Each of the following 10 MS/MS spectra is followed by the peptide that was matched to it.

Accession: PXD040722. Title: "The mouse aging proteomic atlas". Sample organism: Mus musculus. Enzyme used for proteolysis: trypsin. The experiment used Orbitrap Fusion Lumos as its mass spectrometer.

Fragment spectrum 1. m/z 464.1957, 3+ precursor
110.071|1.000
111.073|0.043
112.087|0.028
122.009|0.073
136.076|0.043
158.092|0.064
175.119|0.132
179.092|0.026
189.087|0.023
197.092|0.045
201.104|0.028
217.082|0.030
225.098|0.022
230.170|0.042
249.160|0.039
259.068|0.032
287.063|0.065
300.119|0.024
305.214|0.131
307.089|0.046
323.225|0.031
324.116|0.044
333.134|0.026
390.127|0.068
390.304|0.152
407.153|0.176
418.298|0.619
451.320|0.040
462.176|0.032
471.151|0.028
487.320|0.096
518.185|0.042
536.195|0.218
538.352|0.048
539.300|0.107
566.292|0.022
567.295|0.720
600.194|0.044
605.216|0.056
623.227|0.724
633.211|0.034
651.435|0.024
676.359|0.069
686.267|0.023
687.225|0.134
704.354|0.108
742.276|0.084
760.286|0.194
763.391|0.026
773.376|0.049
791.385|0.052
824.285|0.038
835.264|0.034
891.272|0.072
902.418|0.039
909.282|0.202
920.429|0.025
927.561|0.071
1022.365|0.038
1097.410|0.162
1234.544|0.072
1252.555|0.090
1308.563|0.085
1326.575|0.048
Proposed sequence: [+304.2071]-LC[+45.9877]HSEM[+15.9949]C[+45.9877]R
Assignment confidence: 90%
Protein: Complement C3 (C3, P01027) | Location: 1505-1512
Fragment ions: 110.071 [H immonium], 111.073 [H immonium isotope], 112.087 [R-NH3 immonium], 158.092 [y1-NH3], 175.119 [y1], 189.087 [int. SE-CO], 217.082 [int. SE], 225.098 [int. HS], 259.068 [int. C[+45.9877]H-CO], 287.063 [int. C[+45.9877]H], 305.214 [whole tag], 307.089 [y2-NH3], 324.116 [y2], 390.304 [a1], 407.153 [y3-CH4SO], 418.298 [b1], 471.151 [y3], 536.195 [y4-CH4SO], 539.300 [a2], 567.295 [b2], 600.194 [y4], 623.227 [y5-CH4SO], 676.359 [a3], 687.225 [y5], 704.354 [b3], 760.286 [y6-CH4SO], 763.391 [a4], 773.376 [b4-H2O], 791.385 [b4], 824.285 [y6], 902.418 [b5-H2O], 909.282 [y7-CH4SO], 920.429 [b5]

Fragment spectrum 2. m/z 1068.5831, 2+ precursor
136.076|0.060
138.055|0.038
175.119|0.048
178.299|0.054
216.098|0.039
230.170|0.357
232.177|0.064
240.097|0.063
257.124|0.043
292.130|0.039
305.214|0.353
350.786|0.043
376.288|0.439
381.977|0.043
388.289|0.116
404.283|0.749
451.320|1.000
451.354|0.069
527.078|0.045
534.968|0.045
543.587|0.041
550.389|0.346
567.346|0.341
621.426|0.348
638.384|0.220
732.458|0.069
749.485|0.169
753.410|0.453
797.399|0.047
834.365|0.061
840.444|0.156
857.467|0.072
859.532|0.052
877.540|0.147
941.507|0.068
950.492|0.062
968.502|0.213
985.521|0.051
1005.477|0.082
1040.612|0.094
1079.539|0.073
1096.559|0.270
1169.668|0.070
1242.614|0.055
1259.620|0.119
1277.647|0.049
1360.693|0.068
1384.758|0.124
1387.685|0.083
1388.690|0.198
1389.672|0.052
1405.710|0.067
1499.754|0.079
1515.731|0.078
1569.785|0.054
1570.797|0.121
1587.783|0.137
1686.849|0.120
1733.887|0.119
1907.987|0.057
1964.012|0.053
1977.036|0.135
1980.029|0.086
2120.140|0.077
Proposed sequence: (+304.21)-VYADSQQYQQAVK(+304.21)
Assignment confidence: 99%
Modified residues: a TMTpro tag on the N-terminus and a TMTpro tag on K13 | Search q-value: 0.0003 | Protein: Periplakin (Ppl, Q9R269) | Location: 785-797 | Stretches of unproven order: none
Fragment ions: 136.076 [Y immonium], 216.098 [int. SQ], 257.124 [int. QQ], 292.130 [int. QY], 305.214 [whole tag], 376.288 [a1], 404.283 [b1], 451.320 [y1], 550.389 [y2], 567.346 [b2], 621.426 [y3], 638.384 [b3], 732.458 [y4-NH3], 749.485 [y4], 753.410 [b4], 840.444 [b5], 877.540 [y5], 950.492 [b6-H2O], 968.502 [b6], 1040.612 [y6], 1079.539 [b7-NH3], 1096.559 [b7], 1259.620 [b8], 1387.685 [b9], 1515.731 [b10]

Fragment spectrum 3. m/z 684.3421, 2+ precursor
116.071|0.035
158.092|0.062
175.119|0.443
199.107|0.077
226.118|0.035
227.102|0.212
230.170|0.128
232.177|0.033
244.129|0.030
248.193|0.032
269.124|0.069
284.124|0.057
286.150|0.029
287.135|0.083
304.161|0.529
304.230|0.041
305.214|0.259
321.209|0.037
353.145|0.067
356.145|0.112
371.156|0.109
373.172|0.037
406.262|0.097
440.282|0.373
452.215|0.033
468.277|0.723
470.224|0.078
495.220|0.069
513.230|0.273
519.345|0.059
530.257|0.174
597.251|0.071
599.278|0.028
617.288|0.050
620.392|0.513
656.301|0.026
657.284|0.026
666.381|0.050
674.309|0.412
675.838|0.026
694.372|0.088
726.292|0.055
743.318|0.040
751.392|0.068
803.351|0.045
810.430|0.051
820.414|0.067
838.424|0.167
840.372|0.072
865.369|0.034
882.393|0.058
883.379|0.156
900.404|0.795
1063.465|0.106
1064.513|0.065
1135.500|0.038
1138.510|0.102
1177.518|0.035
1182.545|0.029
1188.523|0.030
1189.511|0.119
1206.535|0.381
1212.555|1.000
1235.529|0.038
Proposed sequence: (+304.21)-YPEGSPEER
Assignment confidence: 99%
Modified residues: a TMTpro tag on the N-terminus | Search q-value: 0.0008 | Protein: Protein-glutamine gamma-glutamyltransferase 2 (Tgm2, P21981) | Location: 445-453 | Stretches of unproven order: P6-E7
Fragment ions: 158.092 [y1-NH3], 175.119 [y1], 199.107 [int. PE-CO], 227.102 [int. PE], 284.124 [int. PEG], 286.150 [y2-H2O], 287.135 [y2-NH3], 304.161 [y2], 305.214 [whole tag], 356.145 [int. PEE], 371.156 [int. PEGS], 440.282 [a1], 468.277 [b1], 513.230 [y4-NH3], 530.257 [y4], 597.251 [int. PEGSPE], 599.278 [y5-H2O], 617.288 [y5], 656.301 [y6-H2O], 657.284 [y6-NH3], 666.381 [a3], 674.309 [y6], 694.372 [b3], 751.392 [b4], 803.351 [y7], 810.430 [a5], 820.414 [b5-H2O], 838.424 [b5], 882.393 [y8-H2O], 883.379 [y8-NH3], 900.404 [y8], 1064.513 [b7]

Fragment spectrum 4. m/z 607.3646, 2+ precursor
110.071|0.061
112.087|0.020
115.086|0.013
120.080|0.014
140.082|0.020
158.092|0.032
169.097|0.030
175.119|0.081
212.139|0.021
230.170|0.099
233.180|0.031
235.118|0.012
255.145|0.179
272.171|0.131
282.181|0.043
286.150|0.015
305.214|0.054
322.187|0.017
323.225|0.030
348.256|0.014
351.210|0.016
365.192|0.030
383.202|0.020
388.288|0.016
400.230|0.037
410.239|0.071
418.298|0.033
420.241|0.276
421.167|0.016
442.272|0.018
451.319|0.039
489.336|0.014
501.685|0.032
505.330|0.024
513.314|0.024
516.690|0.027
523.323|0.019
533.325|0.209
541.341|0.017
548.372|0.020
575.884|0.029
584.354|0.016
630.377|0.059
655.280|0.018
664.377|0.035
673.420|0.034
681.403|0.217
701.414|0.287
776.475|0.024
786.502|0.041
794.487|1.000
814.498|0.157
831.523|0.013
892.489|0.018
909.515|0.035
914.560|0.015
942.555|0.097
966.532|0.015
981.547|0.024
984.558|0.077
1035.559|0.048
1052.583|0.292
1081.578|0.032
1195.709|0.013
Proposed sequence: (+304.21)-DLPAIQPR
Assignment confidence: 99%
Modified residues: a TMTpro tag on the N-terminus | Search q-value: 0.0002 | Protein: Pyridoxal phosphate homeostasis protein (Plpbp, Q9Z2Y8) | Location: 34-41 | Stretches of unproven order: none
Fragment ions: 112.087 [R-NH3 immonium], 158.092 [y1-NH3], 169.097 [int. PA], 175.119 [y1], 255.145 [y2-NH3], 272.171 [y2], 282.181 [int. LPA], 305.214 [whole tag], 383.202 [y3-NH3], 400.230 [y3], 410.239 [int. PAIQ], 420.241 [b1], 505.330 [a2], 513.314 [y4], 533.325 [b2], 584.354 [y5], 630.377 [b3], 664.377 [y6-NH3], 673.420 [a4], 681.403 [y6], 701.414 [b4], 786.502 [a5], 794.487 [y7], 814.498 [b5], 914.560 [a6], 942.555 [b6]

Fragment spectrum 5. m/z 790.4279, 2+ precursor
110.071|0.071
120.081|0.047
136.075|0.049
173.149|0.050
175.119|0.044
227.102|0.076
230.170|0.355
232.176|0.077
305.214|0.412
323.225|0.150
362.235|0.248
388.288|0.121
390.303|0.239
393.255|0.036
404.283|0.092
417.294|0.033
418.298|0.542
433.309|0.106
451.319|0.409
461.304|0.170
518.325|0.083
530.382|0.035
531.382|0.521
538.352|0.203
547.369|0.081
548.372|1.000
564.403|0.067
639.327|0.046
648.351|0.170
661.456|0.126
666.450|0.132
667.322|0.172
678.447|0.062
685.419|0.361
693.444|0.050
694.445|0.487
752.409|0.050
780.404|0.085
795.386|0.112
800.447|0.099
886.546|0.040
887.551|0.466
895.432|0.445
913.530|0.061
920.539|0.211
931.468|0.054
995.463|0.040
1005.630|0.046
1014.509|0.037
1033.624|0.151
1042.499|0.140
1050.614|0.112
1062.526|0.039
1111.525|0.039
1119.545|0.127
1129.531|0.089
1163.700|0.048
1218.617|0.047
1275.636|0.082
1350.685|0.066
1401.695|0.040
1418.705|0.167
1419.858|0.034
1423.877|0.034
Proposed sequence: [+304.2071]-GVGC[+45.9877]LDFSK[+304.2071]
Assignment confidence: 90%
Protein: Echinoderm microtubule-associated protein-like 4 (Eml4, Q3UMY5) | Location: 376-384
Fragment ions: 120.081 [F immonium], 305.214 [whole tag], 362.235 [b1], 433.309 [a2], 451.319 [y1], 461.304 [b2], 518.325 [b3], 538.352 [y2], 639.327 [a4], 667.322 [b4], 685.419 [y3], 752.409 [a5], 780.404 [b5], 800.447 [y4], 895.432 [b6], 913.530 [y5], 1014.509 [a7], 1042.499 [b7], 1062.526 [y6], 1111.525 [b8-H2O], 1119.545 [y7], 1129.531 [b8], 1218.617 [y8]

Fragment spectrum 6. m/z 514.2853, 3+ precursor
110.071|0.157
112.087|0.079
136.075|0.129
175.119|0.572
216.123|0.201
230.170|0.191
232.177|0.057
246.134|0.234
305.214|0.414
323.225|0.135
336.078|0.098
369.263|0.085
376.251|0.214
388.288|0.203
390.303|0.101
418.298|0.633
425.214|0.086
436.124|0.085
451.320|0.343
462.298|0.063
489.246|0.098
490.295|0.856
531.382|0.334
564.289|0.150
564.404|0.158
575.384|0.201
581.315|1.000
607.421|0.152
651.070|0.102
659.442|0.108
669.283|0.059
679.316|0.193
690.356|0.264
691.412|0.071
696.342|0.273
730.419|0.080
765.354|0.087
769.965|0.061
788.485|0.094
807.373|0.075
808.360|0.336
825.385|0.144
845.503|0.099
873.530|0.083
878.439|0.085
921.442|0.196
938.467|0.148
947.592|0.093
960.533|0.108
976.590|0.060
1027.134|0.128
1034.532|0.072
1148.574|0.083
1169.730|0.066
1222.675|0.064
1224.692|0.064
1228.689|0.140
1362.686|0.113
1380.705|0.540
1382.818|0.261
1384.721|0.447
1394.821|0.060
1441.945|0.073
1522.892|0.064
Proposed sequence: (+304.21)-ANILEDSYRR
Assignment confidence: 99%
Modified residues: a TMTpro tag on the N-terminus | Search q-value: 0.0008 | Protein: E3 ubiquitin-protein ligase NEDD4 (Nedd4, P46935) | Location: 537-546 | Stretches of unproven order: S7-R9
Fragment ions: 112.087 [R-NH3 immonium], 136.075 [Y immonium], 175.119 [y1], 305.214 [whole tag], 376.251 [b1], 462.298 [a2], 490.295 [b2], 564.289 [y4-NH3], 575.384 [a3], 581.315 [y4], 679.316 [y5-NH3], 696.342 [y5], 807.373 [y6-H2O], 808.360 [y6-NH3], 825.385 [y6], 845.503 [b5], 921.442 [y7-NH3], 938.467 [y7], 960.533 [b6], 1034.532 [y8-NH3], 1148.574 [y9-NH3]

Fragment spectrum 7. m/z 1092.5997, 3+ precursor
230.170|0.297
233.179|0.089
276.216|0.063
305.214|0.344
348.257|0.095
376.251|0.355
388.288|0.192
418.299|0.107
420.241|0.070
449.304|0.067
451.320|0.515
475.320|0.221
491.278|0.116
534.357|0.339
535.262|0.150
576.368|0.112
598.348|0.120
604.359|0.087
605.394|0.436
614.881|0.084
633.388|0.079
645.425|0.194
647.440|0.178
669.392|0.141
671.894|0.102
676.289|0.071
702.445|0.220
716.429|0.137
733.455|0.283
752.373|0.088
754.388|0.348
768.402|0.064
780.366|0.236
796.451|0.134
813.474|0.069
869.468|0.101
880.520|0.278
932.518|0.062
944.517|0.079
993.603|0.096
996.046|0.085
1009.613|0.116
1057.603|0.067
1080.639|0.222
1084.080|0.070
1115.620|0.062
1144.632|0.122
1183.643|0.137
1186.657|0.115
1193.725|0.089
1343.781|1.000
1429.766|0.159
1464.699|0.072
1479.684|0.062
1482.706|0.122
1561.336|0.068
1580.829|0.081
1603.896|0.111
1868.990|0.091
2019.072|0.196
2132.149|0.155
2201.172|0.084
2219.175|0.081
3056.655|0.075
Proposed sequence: (+304.21)-AVTGYK(+304.21)DPYTGEQISLFQAM(+15.99)K(+304.21)
Assignment confidence: 99%
Modified residues: a TMTpro tag on the N-terminus, a TMTpro tag on K6, oxidation on M20 and a TMTpro tag on K21 | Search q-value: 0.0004 | Protein: Plectin (Plec, Q9QXS1) | Location: 2917-2937 | Stretches of unproven order: P8-Y9, T10-Q13, F17-Q18, A19-M20
Fragment ions: 305.214 [whole tag], 348.257 [a1], 376.251 [b1], 451.320 [y1], 475.320 [b2], 534.357 [y2-CH4SO], 576.368 [b3], 605.394 [a4], 614.881 [b6++], 633.388 [b4], 669.392 [y3], 676.289 [int. PYTGEQ], 733.455 [y4-CH4SO], 796.451 [b5], 880.520 [y5-CH4SO], 944.517 [y5], 993.603 [y6-CH4SO], 1057.603 [y6], 1080.639 [y7-CH4SO], 1144.632 [y7], 1193.725 [y8-CH4SO], 1343.781 [b7], 1603.896 [b9], 2019.072 [b13], 2132.149 [b14], 2201.172 [b15-H2O], 2219.175 [b15]

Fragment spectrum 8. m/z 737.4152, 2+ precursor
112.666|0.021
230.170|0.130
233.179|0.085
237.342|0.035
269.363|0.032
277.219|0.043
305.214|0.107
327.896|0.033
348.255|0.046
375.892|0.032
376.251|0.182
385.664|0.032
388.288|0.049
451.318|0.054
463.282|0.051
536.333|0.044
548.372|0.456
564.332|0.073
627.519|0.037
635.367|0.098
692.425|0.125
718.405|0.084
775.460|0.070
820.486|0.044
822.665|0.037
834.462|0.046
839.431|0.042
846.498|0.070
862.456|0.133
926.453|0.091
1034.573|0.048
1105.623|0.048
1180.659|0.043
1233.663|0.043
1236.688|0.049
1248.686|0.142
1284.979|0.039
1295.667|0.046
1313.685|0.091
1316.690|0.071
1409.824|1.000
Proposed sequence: (+304.21)-ASTAM(+15.99)GSPK(+304.21)
Assignment confidence: 99%
Modified residues: a TMTpro tag on the N-terminus, oxidation on M5 and a TMTpro tag on K9 | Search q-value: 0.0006 | Protein: Tenascin (Tnc, Q148T5) | Location: 1069-1077 | Stretches of unproven order: none
Fragment ions: 305.214 [whole tag], 348.255 [a1], 376.251 [b1], 451.318 [y1], 463.282 [b2], 536.333 [a3], 548.372 [y2], 564.332 [b3], 635.367 [b4], 692.425 [y4], 718.405 [b5-CH4SO], 775.460 [y5-CH4SO], 839.431 [b6], 846.498 [y6-CH4SO], 862.456 [b7-CH4SO], 926.453 [b7], 1034.573 [y8-CH4SO]

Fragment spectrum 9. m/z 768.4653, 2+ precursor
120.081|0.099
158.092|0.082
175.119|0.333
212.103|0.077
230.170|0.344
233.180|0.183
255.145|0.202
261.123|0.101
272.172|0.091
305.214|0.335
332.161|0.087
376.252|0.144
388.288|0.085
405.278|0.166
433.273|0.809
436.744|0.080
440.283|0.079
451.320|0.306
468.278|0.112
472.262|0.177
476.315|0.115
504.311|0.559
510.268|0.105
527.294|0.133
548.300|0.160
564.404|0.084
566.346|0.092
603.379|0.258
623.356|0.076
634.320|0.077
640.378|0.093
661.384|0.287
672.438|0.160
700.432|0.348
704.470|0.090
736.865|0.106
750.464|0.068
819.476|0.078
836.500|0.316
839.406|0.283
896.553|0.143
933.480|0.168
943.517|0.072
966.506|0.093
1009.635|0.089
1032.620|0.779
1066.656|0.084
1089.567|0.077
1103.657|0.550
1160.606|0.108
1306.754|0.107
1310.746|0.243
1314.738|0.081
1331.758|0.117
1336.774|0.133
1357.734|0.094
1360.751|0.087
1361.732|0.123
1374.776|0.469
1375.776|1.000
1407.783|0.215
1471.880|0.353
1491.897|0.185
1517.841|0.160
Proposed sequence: (+304.21)-QAPVPVLGPTPR
Assignment confidence: 99%
Modified residues: a TMTpro tag on the N-terminus | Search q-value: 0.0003 | Protein: Phosphatidylinositol 3,4,5-trisphosphate 5-phosphatase 1 (Inpp5d, Q9ES52) | Location: 1076-1087 | Stretches of unproven order: P3-V4, P5-V6, P9-T10
Fragment ions: 158.092 [y1-NH3], 175.119 [y1], 255.145 [y2-NH3], 272.172 [y2], 305.214 [whole tag], 405.278 [a1], 433.273 [b1], 476.315 [a2], 504.311 [b2], 510.268 [y5-NH3], 527.294 [y5], 623.356 [y6-NH3], 640.378 [y6], 672.438 [a4], 700.432 [b4], 819.476 [y8-NH3], 836.500 [y8], 896.553 [b6], 1009.635 [b7], 1032.620 [y10], 1066.656 [b8], 1103.657 [y11]

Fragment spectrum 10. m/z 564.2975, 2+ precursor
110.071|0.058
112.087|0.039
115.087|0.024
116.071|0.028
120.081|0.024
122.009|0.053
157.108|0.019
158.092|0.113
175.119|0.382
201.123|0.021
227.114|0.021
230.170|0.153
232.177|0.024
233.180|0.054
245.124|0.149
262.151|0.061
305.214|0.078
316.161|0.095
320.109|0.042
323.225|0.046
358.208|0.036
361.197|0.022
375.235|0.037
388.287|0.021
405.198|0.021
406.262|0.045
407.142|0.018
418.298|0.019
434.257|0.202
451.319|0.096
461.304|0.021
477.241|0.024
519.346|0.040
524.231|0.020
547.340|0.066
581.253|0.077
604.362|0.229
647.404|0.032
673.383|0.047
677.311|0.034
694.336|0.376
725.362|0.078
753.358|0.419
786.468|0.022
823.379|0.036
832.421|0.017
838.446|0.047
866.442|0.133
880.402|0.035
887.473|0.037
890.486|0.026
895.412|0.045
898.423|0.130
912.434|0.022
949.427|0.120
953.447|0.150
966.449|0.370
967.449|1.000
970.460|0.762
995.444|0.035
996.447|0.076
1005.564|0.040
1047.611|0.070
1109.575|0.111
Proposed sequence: [+304.2071]-ELGC[+45.9877]LSR
Assignment confidence: 90%
Protein: Sorting and assembly machinery component 50 homolog (Samm50, Q8BGH2) | Location: 234-240
Fragment ions: 112.087 [R-NH3 immonium], 157.108 [y1-H2O], 158.092 [y1-NH3], 175.119 [y1], 245.124 [y2-NH3], 262.151 [y2], 305.214 [whole tag], 320.109 [int. LGC[+45.9877]], 358.208 [y3-NH3], 375.235 [y3], 406.262 [a1], 407.142 [int. GC[+45.9877]LS], 434.257 [b1], 519.346 [a2], 524.231 [y4], 547.340 [b2], 581.253 [y5], 604.362 [b3], 677.311 [y6-NH3], 694.336 [y6], 725.362 [a4], 753.358 [b4], 838.446 [a5], 866.442 [b5]